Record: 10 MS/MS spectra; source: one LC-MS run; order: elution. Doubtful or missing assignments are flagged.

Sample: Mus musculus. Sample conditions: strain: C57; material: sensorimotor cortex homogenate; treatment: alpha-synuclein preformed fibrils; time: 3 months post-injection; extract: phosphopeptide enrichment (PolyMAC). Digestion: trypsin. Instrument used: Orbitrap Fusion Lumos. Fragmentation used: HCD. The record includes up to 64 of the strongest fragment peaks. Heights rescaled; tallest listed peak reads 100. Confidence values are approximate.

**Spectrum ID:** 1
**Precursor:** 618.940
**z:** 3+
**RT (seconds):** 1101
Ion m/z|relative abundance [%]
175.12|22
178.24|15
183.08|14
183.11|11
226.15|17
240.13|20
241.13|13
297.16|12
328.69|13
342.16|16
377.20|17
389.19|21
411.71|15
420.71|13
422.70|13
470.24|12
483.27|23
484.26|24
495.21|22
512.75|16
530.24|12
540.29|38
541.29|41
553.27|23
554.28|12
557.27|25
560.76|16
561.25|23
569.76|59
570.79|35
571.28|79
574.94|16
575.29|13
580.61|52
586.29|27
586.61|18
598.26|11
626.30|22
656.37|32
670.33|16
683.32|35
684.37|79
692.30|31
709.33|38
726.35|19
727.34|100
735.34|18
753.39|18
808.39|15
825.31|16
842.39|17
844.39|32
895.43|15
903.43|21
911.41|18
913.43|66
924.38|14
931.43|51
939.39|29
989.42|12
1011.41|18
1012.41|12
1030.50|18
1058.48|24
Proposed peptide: TRPESIC(+57.02)SVTS(+79.97)SGHEK
Estimated confidence: 80%
Competing matches: TRPESIC(+57.02)SVTSS(+79.97)GHEK, 15%
These differ only in where the modification sits.
Source protein: Pleckstrin homology domain containing, family A member 5 (Plekha5, E9Q6H8)
Neutral mass: 1853.798 Da
Peak identities (top candidate): 241.13 = b2-NH3, 422.70 = b7^2+, 470.24 = y4, 553.27 = b5-H2O, 557.27 = y5, 571.28 = b5, 626.30 = y6-H3PO4, 656.37 = a6, 684.37 = b6, 727.34 = y7-H3PO4, 825.31 = y7, 844.39 = b7, 903.43 = a8, 913.43 = b8-H2O, 924.38 = y8, 931.43 = b8, 1011.41 = y9, 1030.50 = b9

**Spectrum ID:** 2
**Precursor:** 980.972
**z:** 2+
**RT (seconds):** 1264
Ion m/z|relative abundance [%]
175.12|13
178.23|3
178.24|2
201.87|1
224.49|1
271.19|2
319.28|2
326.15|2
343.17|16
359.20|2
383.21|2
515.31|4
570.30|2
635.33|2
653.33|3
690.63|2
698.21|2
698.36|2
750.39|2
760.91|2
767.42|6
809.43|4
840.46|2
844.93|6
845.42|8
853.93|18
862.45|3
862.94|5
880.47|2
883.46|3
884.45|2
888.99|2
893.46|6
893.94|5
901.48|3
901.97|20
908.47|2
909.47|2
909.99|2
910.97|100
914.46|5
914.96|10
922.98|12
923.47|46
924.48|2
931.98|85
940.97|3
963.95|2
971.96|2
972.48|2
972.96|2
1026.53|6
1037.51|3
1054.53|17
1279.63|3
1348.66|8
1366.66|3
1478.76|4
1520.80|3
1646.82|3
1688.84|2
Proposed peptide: RADLNQGIGEPQS(+79.97)PSRR
Estimated confidence: 85%
Competing matches: RADLNQGIGEPQSPS(+79.97)RR, 15%
These differ only in where the modification sits.
Elemental formula: C76H130N29O30P
Theoretical neutral mass: 1959.9276 Da
Source protein: EF-hand domain-containing protein D2 (Efhd2, Q9D8Y0)
Neutral mass: 1959.929 Da
Peak identities (top candidate): 175.12 = y1, 326.15 = b3-NH3, 343.17 = b3, 515.31 = y4, 570.30 = b5, 698.36 = b6, 760.91 = y14-H3PO4^2+, 809.43 = y7-H3PO4, 844.93 = b16-H3PO4^2+, 845.42 = b16-H3PO4^2+ iso1, 853.93 = y16-H3PO4^2+, 931.98 = precursor-H3PO4^2+, 971.96 = precursor-H2O^2+, 1026.53 = a10, 1037.51 = b10-NH3, 1054.53 = b10, 1279.63 = b12, 1348.66 = b13-H3PO4, 1520.80 = y14-H3PO4, 1688.84 = b16-H3PO4

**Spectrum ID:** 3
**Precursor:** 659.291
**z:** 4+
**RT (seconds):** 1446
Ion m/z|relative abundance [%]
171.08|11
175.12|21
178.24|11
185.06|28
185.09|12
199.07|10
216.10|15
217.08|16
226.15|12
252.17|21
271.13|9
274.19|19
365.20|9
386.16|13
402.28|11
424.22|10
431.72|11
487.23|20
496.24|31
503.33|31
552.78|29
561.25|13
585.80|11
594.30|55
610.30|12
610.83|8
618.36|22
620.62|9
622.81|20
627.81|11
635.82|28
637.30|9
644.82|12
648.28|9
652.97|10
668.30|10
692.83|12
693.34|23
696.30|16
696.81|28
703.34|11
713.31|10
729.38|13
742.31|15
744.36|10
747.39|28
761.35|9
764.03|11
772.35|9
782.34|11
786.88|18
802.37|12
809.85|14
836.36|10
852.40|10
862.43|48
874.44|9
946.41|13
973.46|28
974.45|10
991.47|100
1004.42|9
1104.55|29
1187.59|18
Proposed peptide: NDGVKESSESTNTT(+79.97)IEDEDTKVR
Estimated confidence: 55%
Competing matches: NDGVKESSESTNT(+79.97)TIEDEDTKVR, 25%; NDGVKESSES(+79.97)TNTTIEDEDTKVR, 10%; NDGVKESSEST(+79.97)NTTIEDEDTKVR, 5%
These differ only in where the modification sits.
Source protein: Calcium/calmodulin-dependent protein kinase type II subunit alpha (Camk2a, P11798)
Neutral mass: 2633.135 Da
Peak identities (top candidate): 175.12 = y1, 199.07 = ES-H2O internal, 216.10 = TN internal, 217.08 = ES internal, 252.17 = y4^2+, 274.19 = y2, 365.20 = y6-H2O^2+, 402.28 = y3, 431.72 = y7^2+, 487.23 = y8-H2O^2+, 496.24 = y8^2+, 503.33 = y4, 552.78 = y9^2+, 594.30 = y10-H3PO4^2+, 618.36 = y5, 644.82 = y11-H3PO4^2+, 713.31 = b7-NH3, 729.38 = y6-H2O, 742.31 = y12-NH3^2+, 747.39 = y6, 802.37 = y21^3+, 836.36 = y14-NH3^2+, 862.43 = y7, 946.41 = b9, 973.46 = y8-H2O, 974.45 = y8-NH3, 991.47 = y8, 1104.55 = y9, 1187.59 = y10-H3PO4

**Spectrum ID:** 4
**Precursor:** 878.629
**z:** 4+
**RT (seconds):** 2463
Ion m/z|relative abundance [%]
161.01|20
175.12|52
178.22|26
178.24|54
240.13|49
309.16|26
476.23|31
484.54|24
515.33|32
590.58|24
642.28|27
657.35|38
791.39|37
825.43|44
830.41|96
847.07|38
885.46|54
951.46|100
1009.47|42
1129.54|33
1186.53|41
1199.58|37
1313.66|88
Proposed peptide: (-17.03)-QKSDAEEDGVTGS(+79.97)QDEEDSKPKAEEDEILNR
Estimated confidence: 30%
Competing matches: (-17.03)-QKSDAEEDGVT(+79.97)GSQDEEDSKPKAEEDEILNR, 15%; (-17.03)-QKS(+79.97)DAEEDGVTGSQDEEDSKPKAEEDEILNR, 10%; (-17.03)-QKSDAEEDGVTGSQDEEDS(+79.97)KPKAEEDEILNR, 5%
These differ only in where the modification sits.
Neutral mass: 3510.487 Da
Peak identities (top candidate): 175.12 = y1, 240.13 = b2, 309.16 = b3-H2O, 515.33 = y4, 642.28 = b6, 657.35 = y11^2+, 951.46 = y16^2+, 1186.53 = y21-H3PO4^2+, 1199.58 = y10-NH3, 1313.66 = y11

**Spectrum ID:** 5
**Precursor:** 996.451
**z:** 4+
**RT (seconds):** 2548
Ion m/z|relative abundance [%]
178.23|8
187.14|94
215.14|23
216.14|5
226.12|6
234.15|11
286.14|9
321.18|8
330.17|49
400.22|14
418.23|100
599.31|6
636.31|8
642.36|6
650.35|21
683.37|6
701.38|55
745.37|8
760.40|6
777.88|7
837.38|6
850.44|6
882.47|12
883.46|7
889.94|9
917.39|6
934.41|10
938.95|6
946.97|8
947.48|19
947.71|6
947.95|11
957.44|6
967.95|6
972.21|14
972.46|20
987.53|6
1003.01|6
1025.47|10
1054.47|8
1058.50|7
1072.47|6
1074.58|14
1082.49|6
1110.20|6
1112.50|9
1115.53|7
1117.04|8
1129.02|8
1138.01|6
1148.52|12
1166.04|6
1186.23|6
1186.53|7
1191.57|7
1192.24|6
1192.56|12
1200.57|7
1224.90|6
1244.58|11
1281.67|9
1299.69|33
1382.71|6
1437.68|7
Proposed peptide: TIDLGAAAHYTGDKAS(+79.97)PDQNASTHT(+79.97)PQSSAKPSVPSSK
Estimated confidence: 65%
Competing matches: TIDLGAAAHYT(+79.97)GDKASPDQNASTHT(+79.97)PQSSAKPSVPSSK, 10%; TIDLGAAAHYTGDKAS(+79.97)PDQNAS(+79.97)THTPQSSAKPSVPSSK, 5%
These differ only in where the modification sits.
Source protein: Clathrin interactor 1 (Clint1, Q99KN9)
Neutral mass: 3981.775 Da
Peak identities (top candidate): 187.14 = a2, 215.14 = b2, 216.14 = y2-H2O, 226.12 = PQ internal, 234.15 = y2, 286.14 = DLG internal, 321.18 = y3, 330.17 = b3, 400.22 = y4-H2O, 418.23 = y4, 599.31 = PQSSAK internal, 650.35 = y13^2+, 683.37 = y7-H2O, 701.38 = y7, 760.40 = y15-H3PO4^2+, 777.88 = b16-H3PO4^2+, 850.44 = b9, 938.95 = y18^2+, 946.97 = y19-H3PO4^2+, 947.95 = b19-H3PO4^2+, 1074.58 = y11, 1117.04 = y22-H3PO4^2+, 1166.04 = y22^2+, 1281.67 = y13-H2O, 1299.69 = y13, 1382.71 = y14-H3PO4

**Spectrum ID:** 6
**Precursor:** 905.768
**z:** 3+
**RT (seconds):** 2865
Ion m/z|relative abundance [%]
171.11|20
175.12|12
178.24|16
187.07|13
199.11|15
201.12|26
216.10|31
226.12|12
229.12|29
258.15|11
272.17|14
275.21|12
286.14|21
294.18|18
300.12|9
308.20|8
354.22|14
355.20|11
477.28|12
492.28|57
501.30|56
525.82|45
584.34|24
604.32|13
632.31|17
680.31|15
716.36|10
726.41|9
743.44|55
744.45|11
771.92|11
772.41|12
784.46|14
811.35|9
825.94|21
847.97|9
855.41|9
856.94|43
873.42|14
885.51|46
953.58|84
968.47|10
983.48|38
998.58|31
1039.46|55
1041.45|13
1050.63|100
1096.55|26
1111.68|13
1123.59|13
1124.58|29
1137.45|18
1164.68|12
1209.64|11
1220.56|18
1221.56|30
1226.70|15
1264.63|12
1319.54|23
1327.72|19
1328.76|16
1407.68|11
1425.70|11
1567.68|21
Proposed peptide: VEMPRQNS(+79.97)DPTSENPPLPTRIEK
Estimated confidence: 90%
Elemental formula: C111H184N33O42PS
Theoretical neutral mass: 2714.2735 Da
Source protein: Traf2 and NCK-interacting protein kinase (Tnik, P83510)
Neutral mass: 2714.282 Da
Peak identities: 201.12 = a2, 229.12 = b2, 258.15 = y2-H2O, 286.14 = PTS internal, 308.20 = PPL internal, 525.82 = y9^2+, 743.44 = y6, 855.41 = b7, 953.58 = y8, 1039.46 = b9-H3PO4, 1050.63 = y9, 1137.45 = b9, 1164.68 = y10, 1220.56 = b21^2+, 1567.68 = b14-H3PO4

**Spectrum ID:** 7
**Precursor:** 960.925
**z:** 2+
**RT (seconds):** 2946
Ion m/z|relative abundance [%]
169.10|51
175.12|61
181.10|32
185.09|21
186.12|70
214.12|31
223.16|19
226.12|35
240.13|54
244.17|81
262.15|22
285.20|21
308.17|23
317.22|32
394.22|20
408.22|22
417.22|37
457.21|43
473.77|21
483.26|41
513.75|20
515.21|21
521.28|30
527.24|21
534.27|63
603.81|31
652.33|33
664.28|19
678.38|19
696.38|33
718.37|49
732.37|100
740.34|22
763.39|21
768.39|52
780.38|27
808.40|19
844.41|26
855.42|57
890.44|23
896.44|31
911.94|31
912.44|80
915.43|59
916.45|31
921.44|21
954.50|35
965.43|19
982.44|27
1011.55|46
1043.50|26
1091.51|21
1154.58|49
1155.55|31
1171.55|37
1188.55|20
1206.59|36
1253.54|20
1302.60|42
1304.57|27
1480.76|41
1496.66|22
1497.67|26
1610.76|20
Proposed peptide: NVLGHMQQGGS(+79.97)PTPFDR
Estimated confidence: 98%
Elemental formula: C78H122N25O28PS
Theoretical neutral mass: 1919.8349 Da
Source protein: ATP-dependent 6-phosphofructokinase, muscle type (Pfkm, P47857)
Neutral mass: 1919.835 Da
Peak identities: 175.12 = y1, 186.12 = a2, 214.12 = b2, 308.17 = LGH internal, 521.28 = b5, 534.27 = y4, 652.33 = b6, 732.37 = y6, 780.38 = b7, 890.44 = b8-H2O, 911.94 = precursor-H3PO4^2+, 915.43 = y9-H3PO4, 1043.50 = y10-H3PO4, 1091.51 = b11-H3PO4, 1171.55 = y11-H3PO4, 1188.55 = b12-H3PO4, 1302.60 = y12-H3PO4, 1496.66 = y14-H3PO4, 1497.67 = y14-H3PO4 iso1

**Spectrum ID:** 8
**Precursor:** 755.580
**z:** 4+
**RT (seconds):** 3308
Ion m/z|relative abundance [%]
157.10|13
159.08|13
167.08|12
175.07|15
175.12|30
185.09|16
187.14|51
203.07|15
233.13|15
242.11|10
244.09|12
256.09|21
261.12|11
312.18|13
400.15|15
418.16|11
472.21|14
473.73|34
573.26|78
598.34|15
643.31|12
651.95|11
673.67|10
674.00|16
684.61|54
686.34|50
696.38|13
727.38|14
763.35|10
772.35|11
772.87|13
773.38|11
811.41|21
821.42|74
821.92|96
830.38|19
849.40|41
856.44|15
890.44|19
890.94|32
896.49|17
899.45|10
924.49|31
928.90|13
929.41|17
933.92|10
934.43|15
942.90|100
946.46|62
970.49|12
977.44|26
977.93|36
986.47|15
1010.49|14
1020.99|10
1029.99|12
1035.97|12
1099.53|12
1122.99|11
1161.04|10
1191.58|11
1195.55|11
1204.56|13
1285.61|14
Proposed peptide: ASDSGPSSSSSSSSS(+79.97)PPRTPFPYITC(+57.02)HR
Estimated confidence: 65%
Competing matches: ASDSGPSSSSSSSS(+79.97)SPPRTPFPYITC(+57.02)HR, 20%
These differ only in where the modification sits.
Source protein: Drebrin (Dbn1, Q9QXS6)
Neutral mass: 3018.291 Da
Peak identities (top candidate): 159.08 = b2, 175.12 = y1, 242.11 = SGP internal, 256.09 = b3-H2O, 312.18 = y2, 400.15 = b5-H2O, 418.16 = b5, 472.21 = y3, 473.73 = y7^2+, 573.26 = y4, 686.34 = y5, 696.38 = PPRTPF internal, 821.42 = y13^2+, 821.92 = y13^2+ iso1, 849.40 = y6, 899.45 = y15-H3PO4^2+, 946.46 = y7, 986.47 = y17-H3PO4^2+, 1029.99 = y18-H3PO4^2+

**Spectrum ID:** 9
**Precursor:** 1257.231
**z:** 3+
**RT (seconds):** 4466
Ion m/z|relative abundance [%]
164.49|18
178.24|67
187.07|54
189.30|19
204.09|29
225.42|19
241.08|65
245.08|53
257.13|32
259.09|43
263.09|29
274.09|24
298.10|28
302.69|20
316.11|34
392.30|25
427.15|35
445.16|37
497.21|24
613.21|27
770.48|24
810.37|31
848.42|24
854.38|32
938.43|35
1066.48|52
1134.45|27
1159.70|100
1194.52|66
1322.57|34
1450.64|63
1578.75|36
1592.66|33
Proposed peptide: AAC(+57.02)EQLHQQQQQQQEETTAATLLLQGEEEGEED
Estimated confidence: 90%
Elemental formula: C152H241N45O65S
Theoretical neutral mass: 3768.6657 Da
Source protein: Transcriptional activator protein Pur-alpha (Pura, P42669)
Neutral mass: 3768.671 Da
Peak identities: 245.08 = y2-H2O, 263.09 = y2, 298.10 = GEE-H2O internal, 316.11 = GEE internal, 445.16 = GEEE internal, 810.37 = b7, 938.43 = b8, 1066.48 = b9, 1134.45 = y10, 1194.52 = b10, 1322.57 = b11, 1450.64 = b12

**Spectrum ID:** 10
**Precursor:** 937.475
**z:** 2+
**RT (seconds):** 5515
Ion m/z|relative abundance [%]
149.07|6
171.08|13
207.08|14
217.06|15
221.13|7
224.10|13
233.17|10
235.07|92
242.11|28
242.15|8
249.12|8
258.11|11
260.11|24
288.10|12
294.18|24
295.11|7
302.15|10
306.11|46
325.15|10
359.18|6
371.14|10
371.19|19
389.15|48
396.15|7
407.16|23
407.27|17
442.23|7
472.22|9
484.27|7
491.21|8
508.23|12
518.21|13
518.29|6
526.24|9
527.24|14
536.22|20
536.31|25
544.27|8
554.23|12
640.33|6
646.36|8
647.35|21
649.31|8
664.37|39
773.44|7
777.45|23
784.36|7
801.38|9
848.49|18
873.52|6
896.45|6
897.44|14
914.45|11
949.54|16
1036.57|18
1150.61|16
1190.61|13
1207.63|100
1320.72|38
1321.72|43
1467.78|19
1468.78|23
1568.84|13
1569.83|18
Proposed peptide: M(+15.99)SATFIGNSTAIQELFK
Estimated confidence: 99%
Elemental formula: C83H132N20O27S
Theoretical neutral mass: 1872.9292 Da
Neutral mass: 1872.935 Da
Peak identities: 171.08 = b2-CH4SO, 207.08 = a2, 217.06 = b2-H2O, 221.13 = TF-CO internal, 235.07 = b2, 242.11 = b3-CH4SO, 242.15 = IQ internal, 249.12 = TF internal, 258.11 = QE internal, 288.10 = b3-H2O, 294.18 = y2, 306.11 = b3, 371.19 = IQE internal, 389.15 = b4-H2O, 407.16 = b4, 407.27 = y3, 442.23 = AIQE internal, 484.27 = IQEL internal, 518.29 = y4-H2O, 536.22 = b5-H2O, 536.31 = y4, 554.23 = b5, 646.36 = y5-H2O, 647.35 = y5-NH3, 649.31 = b6-H2O, 664.37 = y5, 777.45 = y6, 848.49 = y7, 949.54 = y8, 1036.57 = y9, 1150.61 = y10, 1190.61 = y11-NH3, 1207.63 = y11, 1320.72 = y12, 1321.72 = y12 iso1, 1467.78 = y13, 1468.78 = y13 iso1, 1568.84 = y14, 1569.83 = y14 iso1